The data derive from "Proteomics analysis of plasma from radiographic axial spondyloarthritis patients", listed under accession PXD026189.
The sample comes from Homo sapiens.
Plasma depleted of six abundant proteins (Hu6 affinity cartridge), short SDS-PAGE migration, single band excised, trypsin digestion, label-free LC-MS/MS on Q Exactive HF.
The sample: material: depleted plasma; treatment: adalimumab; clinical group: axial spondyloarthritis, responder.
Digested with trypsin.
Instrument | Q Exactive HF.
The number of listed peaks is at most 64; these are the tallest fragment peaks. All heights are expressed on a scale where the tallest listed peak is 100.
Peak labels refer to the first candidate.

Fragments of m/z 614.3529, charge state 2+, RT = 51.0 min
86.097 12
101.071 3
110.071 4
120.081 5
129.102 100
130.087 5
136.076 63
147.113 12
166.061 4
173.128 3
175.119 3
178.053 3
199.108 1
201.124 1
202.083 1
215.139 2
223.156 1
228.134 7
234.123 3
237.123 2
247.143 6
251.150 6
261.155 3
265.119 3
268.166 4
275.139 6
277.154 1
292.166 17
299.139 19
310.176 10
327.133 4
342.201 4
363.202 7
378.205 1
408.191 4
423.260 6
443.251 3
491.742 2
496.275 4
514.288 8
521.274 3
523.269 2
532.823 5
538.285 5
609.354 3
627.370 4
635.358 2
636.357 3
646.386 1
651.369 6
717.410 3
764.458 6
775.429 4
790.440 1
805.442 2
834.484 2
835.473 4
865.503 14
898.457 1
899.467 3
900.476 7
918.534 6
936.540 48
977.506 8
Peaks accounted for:
86.097 imm L/I
129.102 y1-18
130.087 y1-17
136.076 imm Y
147.113 y1
215.139 TL internal
275.139 b2-17
277.154 IY internal
292.166 b2
310.176 y2
342.201 LLD internal
363.202 b3
423.260 y3
443.251 TLLD internal
532.823 y9^2+
538.285 y4
651.369 y5
764.458 y6
805.442 b7
865.503 y7
918.534 b8
936.540 y8
Peptide candidates:
* YKATLLDIYK	firm, 99%
Chemical formula: C59H94N12O16 | Mass error: +0.1 ppm | Explained intensity: 68% | Backbone bonds with an ion: 9 of 9 | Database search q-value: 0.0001 | Protein match: Complement C5 (C5, P01031) | Species: Homo sapiens | Measured neutral mass: 1226.691 Da | Residues whose order the peaks leave open: none